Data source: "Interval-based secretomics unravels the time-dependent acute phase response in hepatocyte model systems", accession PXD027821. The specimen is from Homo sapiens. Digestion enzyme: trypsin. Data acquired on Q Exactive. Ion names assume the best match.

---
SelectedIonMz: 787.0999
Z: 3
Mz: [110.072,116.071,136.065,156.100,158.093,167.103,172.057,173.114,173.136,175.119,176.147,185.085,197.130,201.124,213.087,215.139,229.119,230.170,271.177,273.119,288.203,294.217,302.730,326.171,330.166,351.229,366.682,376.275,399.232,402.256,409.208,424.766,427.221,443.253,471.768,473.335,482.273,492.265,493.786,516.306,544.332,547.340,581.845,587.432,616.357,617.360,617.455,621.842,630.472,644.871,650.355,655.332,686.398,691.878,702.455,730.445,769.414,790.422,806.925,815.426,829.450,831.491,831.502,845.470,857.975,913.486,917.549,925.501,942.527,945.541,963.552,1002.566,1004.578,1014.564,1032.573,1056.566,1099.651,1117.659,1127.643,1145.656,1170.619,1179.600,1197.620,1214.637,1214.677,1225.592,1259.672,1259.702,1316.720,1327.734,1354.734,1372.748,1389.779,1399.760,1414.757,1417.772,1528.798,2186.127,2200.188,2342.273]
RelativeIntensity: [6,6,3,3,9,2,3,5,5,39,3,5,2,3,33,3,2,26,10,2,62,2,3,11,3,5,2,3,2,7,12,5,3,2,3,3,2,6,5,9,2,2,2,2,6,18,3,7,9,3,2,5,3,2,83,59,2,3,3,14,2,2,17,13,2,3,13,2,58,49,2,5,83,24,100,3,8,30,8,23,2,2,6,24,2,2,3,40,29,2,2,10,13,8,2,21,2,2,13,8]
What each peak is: 175.119 y_1 +R, 288.203 y_2 +I, 617.360 y_5 +TVE, 730.445 y_6 +I, 845.470 y_7 +D, 942.527 y_8 +P, 471.768 y_8++, 1214.637 y_11 +NGT, 1327.734 y_12 +I, 1414.757 y_13 +S, 1528.798 y_14 +N, 587.432 b_1 +[+229.1629]-K[+229.1629], 294.217 b_1++, 702.455 b_2 +D, 831.502 b_3 +E, 945.541 b_4 +N, 1032.573 b_5 +S, 1145.656 b_6 +I, 1259.702 b_7 +N, 1316.720 b_8 +G, 1417.772 b_9 +T, 815.426 b_11++ +PD, 158.093 y_1-NH3, 271.177 y_2-NH3, 399.232 y_3-H2O, 925.501 y_8-NH3, 1197.620 y_11-NH3, 1014.564 b_5-H2O, 1127.643 b_6-H2O, 621.842 b_7-NH3++, 650.355 b_8-NH3++, 1399.760 b_9-H2O, 913.486 b_13-H2O++, 917.549 a_4, 1004.578 a_5, 1117.659 a_6, 1389.779 a_9, 197.130 int. IT-H2O, 201.124 int. SI, 213.087 int. PD, 215.139 int. IT, 229.119 int. DI, 273.119 int. NGT, 326.171 int. PDI, 330.166 int. DIT, 427.221 int. TPDI, 443.253 int. ITVE, 655.332 int. PDITVE, 230.170 cleaved tag
Leading candidate: [+229.1629]-K[+229.1629]DENSINGTPDITVEIR, probability 0.99
PTMs: a TMT 6/10/11-plex tag on the N-terminus and a TMT 6/10/11-plex tag on K1; Elemental formula: C95[13C]8H173N25[15N]2O35; Precursor error: -0.8 ppm; Intensity explained: 82%; Bonds covered: 14 of 16; Protein match: Glycogen debranching enzyme (AGL, P35573); Measured neutral mass: 2358.278 Da